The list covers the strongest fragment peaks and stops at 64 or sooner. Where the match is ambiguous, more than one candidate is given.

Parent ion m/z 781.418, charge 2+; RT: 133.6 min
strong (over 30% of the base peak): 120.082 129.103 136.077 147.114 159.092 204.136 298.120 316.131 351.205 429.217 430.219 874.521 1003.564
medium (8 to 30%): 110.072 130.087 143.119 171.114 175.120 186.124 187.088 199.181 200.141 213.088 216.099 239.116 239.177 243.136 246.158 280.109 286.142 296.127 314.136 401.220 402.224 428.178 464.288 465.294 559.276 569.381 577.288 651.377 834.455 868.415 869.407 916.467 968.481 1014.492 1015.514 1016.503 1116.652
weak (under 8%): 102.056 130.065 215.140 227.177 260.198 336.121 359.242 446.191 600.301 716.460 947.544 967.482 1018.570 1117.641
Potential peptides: {"[Acetyl]-TSTNLEGTFPLIAR": "99%"}
Chemical formula: C69H112N18O23
Intensity explained: 18%
Bond coverage: 7 of 13
Measured neutral mass: 1560.821 Da
Matched peaks: F immonium at 120.082, y8 at 874.521, y9 at 1003.564, y5 at 569.381, y1 at 175.120, b5 at 559.276, b3-H2O at 314.136, y2 at 246.158, y10 at 1116.652, b4-H2O at 428.178, b2-H2O at 213.088, E immonium at 102.056, b4 at 446.191, y3 at 359.242

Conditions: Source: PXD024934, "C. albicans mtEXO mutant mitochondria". The sample material stems from Candida albicans. Conditions of this sample: material: isolated mitochondria; extract: FASP trypsin digest. The peptides result from digestion with trypsin. The instrument in this experiment was LTQ Orbitrap Elite; ions were fragmented by HCD.